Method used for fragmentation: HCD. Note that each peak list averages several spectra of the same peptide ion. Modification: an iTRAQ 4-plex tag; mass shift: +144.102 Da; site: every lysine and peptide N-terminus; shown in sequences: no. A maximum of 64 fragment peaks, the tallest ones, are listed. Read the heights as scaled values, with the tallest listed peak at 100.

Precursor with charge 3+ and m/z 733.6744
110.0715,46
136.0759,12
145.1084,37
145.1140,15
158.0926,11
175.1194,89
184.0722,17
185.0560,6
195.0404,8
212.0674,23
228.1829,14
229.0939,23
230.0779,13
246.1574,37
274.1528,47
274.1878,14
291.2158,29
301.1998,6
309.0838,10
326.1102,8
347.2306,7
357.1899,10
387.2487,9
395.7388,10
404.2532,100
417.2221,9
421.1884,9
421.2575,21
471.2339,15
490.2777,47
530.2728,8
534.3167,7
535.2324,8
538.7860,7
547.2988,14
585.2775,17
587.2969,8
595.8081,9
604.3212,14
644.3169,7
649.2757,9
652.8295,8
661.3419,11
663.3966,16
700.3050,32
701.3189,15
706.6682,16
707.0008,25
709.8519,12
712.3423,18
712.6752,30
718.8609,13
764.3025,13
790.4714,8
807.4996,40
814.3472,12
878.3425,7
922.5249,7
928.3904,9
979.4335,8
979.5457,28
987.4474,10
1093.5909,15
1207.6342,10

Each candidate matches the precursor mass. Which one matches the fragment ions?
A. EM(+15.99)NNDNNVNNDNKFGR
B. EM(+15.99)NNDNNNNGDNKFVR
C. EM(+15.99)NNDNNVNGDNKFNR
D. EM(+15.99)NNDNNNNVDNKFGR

EM(+15.99)NNDNNNNGDNKFVR, choice B. Matched b and y ion counts: 10 for A, 20 for B, 10 for C and 14 for D.

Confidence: near certain
Peak annotations:
- y5++, 404.2532
- y1, 175.1194
- y7++, 490.2777
- b1, 274.1528
- y5, 807.4996
- a1, 246.1574
- intact tag, 145.1084
- b5-CH4SO, 700.3050
- p-CH4SO+++ isotope, 712.6752
- y7, 979.5457
- internal-NN, 229.0939
- y3, 421.2575
- p-CH4SO+++, 712.3423
- b4-CH4SO, 585.2775
- b3-CH4SO, 471.2339
- y8, 1093.5909
- b5-CH4SO isotope, 701.3189
- y9++, 604.3212
- y2, 274.1878
- y8++, 547.2988
- b5, 764.3025
- internal-ND, 230.0779
- b6-CH4SO, 814.3472
- y11-NH3++, 709.8519
- y1-NH3, 158.0926
- y10++, 661.3419
- b2-CH4SO, 357.1899
- y9, 1207.6342
- y5-NH3++, 395.7388
- b4, 649.2757
- y9-NH3++, 595.8081
- internal-NK, 387.2487
- b7-CH4SO, 928.3904
- b2, 421.1884
- y10-NH3++, 652.8295
- b3, 535.2324
- y5-NH3, 790.4714
- y8-NH3++, 538.7860
- b6, 878.3425
- internal-NKF, 534.3167
- y6, 922.5249
- y4++, 347.2306